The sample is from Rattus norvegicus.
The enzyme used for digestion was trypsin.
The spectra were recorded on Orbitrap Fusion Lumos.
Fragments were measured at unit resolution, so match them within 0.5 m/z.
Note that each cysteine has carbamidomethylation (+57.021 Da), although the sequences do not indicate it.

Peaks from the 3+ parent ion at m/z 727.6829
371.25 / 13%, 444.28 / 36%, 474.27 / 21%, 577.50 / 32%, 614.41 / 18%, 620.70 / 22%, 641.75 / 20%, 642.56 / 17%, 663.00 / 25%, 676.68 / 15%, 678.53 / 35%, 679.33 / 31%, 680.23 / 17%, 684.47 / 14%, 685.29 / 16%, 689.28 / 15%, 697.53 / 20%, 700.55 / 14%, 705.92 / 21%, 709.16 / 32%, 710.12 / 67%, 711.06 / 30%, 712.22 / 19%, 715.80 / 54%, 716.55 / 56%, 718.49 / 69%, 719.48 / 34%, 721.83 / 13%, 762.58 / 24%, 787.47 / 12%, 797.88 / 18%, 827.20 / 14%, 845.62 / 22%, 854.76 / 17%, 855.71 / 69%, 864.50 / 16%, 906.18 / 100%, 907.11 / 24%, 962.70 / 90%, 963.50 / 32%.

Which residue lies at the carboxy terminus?
R = arginine.

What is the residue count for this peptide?
The peptide is 19 residues long.

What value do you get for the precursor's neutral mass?
In daltons, 2180.027, from (m/z − 1.00728) × 3.

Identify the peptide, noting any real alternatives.
EKLTGELQEGQQNHDAMPR
Est. probability: 99%

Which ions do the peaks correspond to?
b3 (371.25), y4 (474.27), y10(2+) (577.50), y11(2+) (641.75), y12(2+) (705.92), prec-H2O(3+) (721.83), y13(2+) (762.58), y14(2+) (827.20), b15-H2O(2+) (845.62), b15(2+) (854.76), y15(2+) (855.71), y16(2+) (906.18), y17(2+) (962.70)

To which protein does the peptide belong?
Golgi integral membrane protein 4 (Golim4, Q5BJK8), residues 246 to 264.